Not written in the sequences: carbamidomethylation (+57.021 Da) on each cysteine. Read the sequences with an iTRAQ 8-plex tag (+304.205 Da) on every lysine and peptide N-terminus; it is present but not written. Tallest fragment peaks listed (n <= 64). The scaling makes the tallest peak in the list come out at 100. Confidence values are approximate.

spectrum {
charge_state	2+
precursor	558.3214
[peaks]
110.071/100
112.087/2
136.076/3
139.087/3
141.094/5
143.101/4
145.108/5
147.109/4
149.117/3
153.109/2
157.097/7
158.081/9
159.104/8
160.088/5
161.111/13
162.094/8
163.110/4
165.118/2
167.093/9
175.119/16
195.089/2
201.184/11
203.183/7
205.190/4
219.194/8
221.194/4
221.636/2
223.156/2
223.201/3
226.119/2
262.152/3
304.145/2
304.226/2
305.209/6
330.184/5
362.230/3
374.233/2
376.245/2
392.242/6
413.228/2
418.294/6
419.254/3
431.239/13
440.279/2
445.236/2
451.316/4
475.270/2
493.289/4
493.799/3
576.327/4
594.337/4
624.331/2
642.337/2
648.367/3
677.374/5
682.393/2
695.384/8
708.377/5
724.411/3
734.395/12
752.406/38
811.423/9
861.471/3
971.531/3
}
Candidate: YSSIVSR (confidence 0.90)
Calculated mass: 1114.6289 Da
Precursor mass error: -0.6 ppm
Bonds covered: 4 of 6
Source protein: DNA replication licensing factor MCM4 (PTTT1_LOCUS3332, A0A8J9WYV4)
Taxon: Phaeodactylum tricornutum
Interpreted peaks: y1 175.119 | y2 262.152 | y6 648.367 | b3 642.337 | b3-H2O 624.331 | a1 440.279 | imm R-NH3 112.087 | imm Y 136.076

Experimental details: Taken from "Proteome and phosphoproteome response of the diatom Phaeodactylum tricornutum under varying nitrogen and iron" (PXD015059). The sample originates from Phaeodactylum tricornutum. Digestion of the proteins employed trypsin. Measured on LTQ Orbitrap Velos.